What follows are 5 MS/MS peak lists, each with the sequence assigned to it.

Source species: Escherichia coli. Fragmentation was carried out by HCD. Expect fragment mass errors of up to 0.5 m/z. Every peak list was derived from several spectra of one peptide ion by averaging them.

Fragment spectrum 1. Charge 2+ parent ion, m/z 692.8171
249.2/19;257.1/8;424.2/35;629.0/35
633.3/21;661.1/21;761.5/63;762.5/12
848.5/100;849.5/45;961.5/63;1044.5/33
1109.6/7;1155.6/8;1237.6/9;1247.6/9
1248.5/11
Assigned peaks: 633.3 -> y5, 761.5 -> y7, 848.5 -> y8, 961.5 -> y9, 1237.6 -> y11, 424.2 -> b3, 257.1 -> y2-NH3, 249.2 -> a2, 762.5 -> y7 iso1, 849.5 -> y8 iso1
Leading candidate: M[+15.9949]EM[+15.9949]LSGAEMVVR [90%]

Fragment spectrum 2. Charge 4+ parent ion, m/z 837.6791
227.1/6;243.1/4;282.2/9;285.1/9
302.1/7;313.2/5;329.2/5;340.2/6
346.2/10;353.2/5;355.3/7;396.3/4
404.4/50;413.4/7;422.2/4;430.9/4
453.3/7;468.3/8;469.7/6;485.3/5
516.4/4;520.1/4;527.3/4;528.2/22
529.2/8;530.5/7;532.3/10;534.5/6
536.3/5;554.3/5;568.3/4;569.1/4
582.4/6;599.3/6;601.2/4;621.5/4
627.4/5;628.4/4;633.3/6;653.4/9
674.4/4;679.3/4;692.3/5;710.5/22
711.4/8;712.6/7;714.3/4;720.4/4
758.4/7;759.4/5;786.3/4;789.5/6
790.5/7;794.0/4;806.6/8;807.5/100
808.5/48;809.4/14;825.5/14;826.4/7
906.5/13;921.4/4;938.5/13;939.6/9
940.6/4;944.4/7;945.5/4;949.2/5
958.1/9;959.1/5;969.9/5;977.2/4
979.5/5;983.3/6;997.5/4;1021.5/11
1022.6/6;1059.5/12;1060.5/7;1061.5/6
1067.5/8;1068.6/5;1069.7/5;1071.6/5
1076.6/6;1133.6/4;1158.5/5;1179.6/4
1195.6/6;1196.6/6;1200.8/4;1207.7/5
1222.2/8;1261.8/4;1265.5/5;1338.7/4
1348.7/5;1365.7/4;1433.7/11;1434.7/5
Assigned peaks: 468.3 -> y4, 653.4 -> y6, 710.5 -> y7, 807.5 -> y8, 404.4 -> y8²⁺, 906.5 -> y9, 1207.7 -> y11, 1433.7 -> y13, 282.2 -> b3, 353.2 -> b4, 582.4 -> b6, 825.5 -> b9, 958.1 -> b18²⁺, 789.5 -> y8-H2O, 1021.5 -> y10 or y18-H2O²⁺, 711.4 -> y7 iso1, 808.5 -> y8 iso1, 826.4 -> b9 iso1, 1434.7 -> y13 iso1
Leading candidate: APLANN[+0.9840]GSVL[+6.0201]EQSTPNKWPEWDVPGGQL[+6.0201]TTK [90%]; alternatively APLAN[+0.9840]NGSVL[+6.0201]EQSTPNKWPEWDVPGGQL[+6.0201]TTK [10%]

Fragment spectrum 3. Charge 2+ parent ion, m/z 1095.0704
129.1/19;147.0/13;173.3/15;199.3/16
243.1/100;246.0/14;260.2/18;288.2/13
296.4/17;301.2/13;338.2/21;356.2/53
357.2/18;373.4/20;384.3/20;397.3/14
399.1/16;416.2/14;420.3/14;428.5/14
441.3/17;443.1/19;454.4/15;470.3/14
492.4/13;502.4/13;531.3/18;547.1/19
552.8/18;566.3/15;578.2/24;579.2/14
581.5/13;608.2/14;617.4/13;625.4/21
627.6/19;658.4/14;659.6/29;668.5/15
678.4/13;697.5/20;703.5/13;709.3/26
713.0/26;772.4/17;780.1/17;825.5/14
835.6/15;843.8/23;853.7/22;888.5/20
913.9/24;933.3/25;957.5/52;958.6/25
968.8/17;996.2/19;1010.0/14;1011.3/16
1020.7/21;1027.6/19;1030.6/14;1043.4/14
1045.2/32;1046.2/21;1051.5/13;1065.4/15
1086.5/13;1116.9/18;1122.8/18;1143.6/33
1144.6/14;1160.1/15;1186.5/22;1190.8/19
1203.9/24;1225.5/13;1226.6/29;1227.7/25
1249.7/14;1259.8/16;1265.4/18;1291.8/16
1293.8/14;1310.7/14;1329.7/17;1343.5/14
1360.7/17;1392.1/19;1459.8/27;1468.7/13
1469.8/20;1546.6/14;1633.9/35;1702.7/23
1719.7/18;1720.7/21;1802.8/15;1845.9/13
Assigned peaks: 147.0 -> y1, 260.2 -> y2, 373.4 -> y3, 531.3 -> y5, 659.6 -> y6, 772.4 -> y7, 843.8 -> y8, 1259.8 -> y11, 1459.8 -> y13, 1546.6 -> y14, 1633.9 -> y15, 243.1 -> b2, 356.2 -> b3, 1045.2 -> b10, 129.1 -> y1-H2O, 825.5 -> y8-H2O, 338.2 -> b3-H2O, 625.4 -> b6-H2O, 1027.6 -> b10-H2O, 1329.7 -> b12-NH3, 441.3 -> a4, 357.2 -> b3 iso1, 1046.2 -> b10 iso1
Leading candidate: IELISSSEADWN[+0.9840]ALQSALLK [99%]

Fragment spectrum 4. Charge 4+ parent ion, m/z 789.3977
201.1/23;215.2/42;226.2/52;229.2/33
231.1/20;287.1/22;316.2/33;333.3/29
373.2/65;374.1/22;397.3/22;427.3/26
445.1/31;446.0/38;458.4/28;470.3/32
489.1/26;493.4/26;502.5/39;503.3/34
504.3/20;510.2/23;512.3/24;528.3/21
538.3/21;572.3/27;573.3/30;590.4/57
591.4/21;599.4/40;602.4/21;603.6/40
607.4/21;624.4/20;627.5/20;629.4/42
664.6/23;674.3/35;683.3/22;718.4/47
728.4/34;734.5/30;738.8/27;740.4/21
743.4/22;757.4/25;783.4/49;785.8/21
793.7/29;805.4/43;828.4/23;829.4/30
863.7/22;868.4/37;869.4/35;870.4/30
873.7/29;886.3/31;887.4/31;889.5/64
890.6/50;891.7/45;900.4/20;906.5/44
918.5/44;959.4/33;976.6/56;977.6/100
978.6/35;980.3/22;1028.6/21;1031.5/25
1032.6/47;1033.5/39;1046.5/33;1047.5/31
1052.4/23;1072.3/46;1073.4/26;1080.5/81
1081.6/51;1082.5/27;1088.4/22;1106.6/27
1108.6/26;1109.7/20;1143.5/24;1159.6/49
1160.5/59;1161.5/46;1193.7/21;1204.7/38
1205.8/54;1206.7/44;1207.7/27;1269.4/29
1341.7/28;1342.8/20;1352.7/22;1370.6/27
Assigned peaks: 333.3 -> y3, 590.4 -> y6, 718.4 -> y7, 1080.5 -> y10, 1193.7 -> y11, 783.4 -> y14²⁺, 674.3 -> b6, 918.5 -> b8, 1046.5 -> b9, 1159.6 -> b10, 573.3 -> y6-NH3, 427.3 -> b4-H2O, 528.3 -> b5-H2O, 1028.6 -> b9-H2O, 215.2 -> a2, 743.4 -> a7, 591.4 -> y6 iso1, 1081.6 -> y10 iso1
Leading candidate: ELN[+0.9840]STQPFQLLETSPQFIYQAQSGLTGR [99%]

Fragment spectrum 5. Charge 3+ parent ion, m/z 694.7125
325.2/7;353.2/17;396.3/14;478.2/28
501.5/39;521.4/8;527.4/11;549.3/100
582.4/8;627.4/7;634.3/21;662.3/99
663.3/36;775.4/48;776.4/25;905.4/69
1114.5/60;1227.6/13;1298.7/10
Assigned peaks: 478.2 -> b4, 549.3 -> b5, 662.3 -> b6, 775.4 -> b7, 501.5 -> b9²⁺, 1114.5 -> b10, 1227.6 -> b11, 1298.7 -> b12, 325.2 -> y3-H2O, 634.3 -> a6, 663.3 -> b6 iso1, 776.4 -> b7 iso1
Leading candidate: Q[-17.0265]HNDAILEPLIAAGVTLLPN [90%]